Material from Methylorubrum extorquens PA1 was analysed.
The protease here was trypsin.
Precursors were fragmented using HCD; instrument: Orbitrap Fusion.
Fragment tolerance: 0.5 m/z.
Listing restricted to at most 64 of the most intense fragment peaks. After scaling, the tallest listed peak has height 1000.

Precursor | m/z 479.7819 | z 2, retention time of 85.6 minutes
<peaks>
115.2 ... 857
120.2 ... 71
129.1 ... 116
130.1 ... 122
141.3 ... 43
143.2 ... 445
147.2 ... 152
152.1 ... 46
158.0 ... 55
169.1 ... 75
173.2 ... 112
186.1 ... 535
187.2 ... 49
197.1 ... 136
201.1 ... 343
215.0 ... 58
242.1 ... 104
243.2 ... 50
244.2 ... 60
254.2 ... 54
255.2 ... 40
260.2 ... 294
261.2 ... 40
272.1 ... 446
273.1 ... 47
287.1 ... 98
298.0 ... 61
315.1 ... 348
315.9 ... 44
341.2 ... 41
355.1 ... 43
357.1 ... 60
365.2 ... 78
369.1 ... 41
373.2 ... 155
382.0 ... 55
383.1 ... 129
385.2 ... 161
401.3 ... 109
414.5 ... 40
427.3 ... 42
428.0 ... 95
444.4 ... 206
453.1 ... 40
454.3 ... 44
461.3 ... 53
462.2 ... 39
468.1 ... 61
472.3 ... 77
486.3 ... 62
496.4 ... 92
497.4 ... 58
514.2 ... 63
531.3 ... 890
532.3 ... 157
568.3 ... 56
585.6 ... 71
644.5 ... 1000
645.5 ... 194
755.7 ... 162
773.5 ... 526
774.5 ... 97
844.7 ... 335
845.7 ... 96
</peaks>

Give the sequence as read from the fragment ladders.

A precursor at m/z 479.7819 with charge 2+ means a neutral mass of 957.549 Da.

y series, C-terminal end first, starting from the mass of water plus a proton (19.018):
y1 147.2: +128.2 = K/Q
y2 260.2: +113.0 = L/I
y3 373.2: +113.0 = L/I
y4 444.4: +71.2 = A
y5 531.3: +86.9 = S
y6 644.5: +113.2 = L/I
Difference between MH+ and the last y ion: 314.1 = a gap that may be K/Q + W (this step gives no order)

Starting from a proton (1.007), the b series reads from the N-terminus:
b2 201.1: +200.1 = a gap that may be A + E, or L/I + S, or T + V (this step gives no order)
b 315.1: +114.0 = a mass that would fit N, or G + G

Partial sequence: <200.1><114.0>LSALL(K/Q). L stands for leucine or isoleucine, which have the same mass.

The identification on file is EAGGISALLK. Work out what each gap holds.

The gap of 200.1 is EA, calculated 200.080.
The gap of 114.0 is GG, calculated 114.043.
The peptide's calculated mass is 957.549 Da.

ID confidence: 0.99
Assigned peaks: y1 147.2; y2 260.2; y3 373.2; y4 444.4; y5 531.3; y6 644.5; b2 201.1; b4 315.1; y1-H2O 129.1; y1-NH3 130.1; y2-H2O 242.1; y4-NH3 427.3; y5-NH3 514.2; b7-H2O 568.3; a2 173.2; a4 287.1; y5 13C 532.3; y6 13C 645.5